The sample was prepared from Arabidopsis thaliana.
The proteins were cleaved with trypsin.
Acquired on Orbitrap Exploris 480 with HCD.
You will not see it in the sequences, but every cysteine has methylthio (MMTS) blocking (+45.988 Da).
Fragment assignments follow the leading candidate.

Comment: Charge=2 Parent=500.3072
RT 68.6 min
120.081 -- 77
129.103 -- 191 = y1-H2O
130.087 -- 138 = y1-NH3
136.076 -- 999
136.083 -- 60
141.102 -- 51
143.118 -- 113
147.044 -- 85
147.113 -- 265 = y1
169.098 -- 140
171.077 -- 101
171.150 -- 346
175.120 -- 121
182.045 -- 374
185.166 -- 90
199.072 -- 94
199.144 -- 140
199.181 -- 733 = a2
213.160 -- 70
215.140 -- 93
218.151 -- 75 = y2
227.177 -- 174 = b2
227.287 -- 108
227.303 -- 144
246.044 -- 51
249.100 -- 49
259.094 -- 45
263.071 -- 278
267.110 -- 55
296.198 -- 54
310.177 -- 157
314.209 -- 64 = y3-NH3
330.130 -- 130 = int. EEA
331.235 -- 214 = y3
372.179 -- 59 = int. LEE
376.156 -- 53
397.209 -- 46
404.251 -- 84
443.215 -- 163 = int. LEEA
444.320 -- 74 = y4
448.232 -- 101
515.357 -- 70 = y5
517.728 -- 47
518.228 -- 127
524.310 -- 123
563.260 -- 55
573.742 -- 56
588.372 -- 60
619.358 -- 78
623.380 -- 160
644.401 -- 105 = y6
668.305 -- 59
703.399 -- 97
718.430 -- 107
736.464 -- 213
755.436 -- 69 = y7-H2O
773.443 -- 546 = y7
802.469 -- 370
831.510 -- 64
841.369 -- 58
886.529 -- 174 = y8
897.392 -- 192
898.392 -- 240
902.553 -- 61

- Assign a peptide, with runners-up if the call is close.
  LLEEAILAK
Est. probability: 0.99
Other possibilities: none

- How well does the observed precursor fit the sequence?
  The error is -1.3 ppm relative to the theoretical m/z of 500.3079.

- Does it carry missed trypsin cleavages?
  Count: 0.

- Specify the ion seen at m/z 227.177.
  m/z 227.177 is due to b2, that is, the first 2 residues (LL), charge 1+.

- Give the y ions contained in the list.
  y1, y2, y3, y4, y5, y6, y7 and y8.